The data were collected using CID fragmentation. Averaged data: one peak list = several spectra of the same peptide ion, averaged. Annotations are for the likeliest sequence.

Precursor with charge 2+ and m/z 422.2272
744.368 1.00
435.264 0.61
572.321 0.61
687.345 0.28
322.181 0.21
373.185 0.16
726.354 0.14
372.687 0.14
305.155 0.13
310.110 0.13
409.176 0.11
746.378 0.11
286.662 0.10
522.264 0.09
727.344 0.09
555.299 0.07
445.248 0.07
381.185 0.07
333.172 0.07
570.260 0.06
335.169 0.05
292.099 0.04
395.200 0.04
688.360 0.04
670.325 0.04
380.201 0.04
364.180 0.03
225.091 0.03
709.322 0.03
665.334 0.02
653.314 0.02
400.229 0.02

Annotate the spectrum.
322.181,y2
435.264,y3
572.321,y4
286.662,y4^2
687.345,y5
744.368,y6
372.687,y6^2
409.176,b4
522.264,b5
335.169,b6^2
305.155,y2-NH3
555.299,y4-NH3
670.325,y5-NH3
726.354,y6-H2O
727.344,y6-NH3
381.185,a4
310.110,int(GDH)
688.360,y5 isotope

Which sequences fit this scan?
VGDHIFR (prob. 99%)

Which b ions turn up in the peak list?
b4, b5 and b6.

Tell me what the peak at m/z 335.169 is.
Ion: b6^2. m/z: 335.169. Corresponds to the first 6 residues (VGDHIF), charge 2+.

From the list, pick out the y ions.
y2, y3, y4, y5 and y6.

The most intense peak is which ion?
At m/z 744.368 the ion is y6, which denotes the last 6 residues (GDHIFR), charge 1+.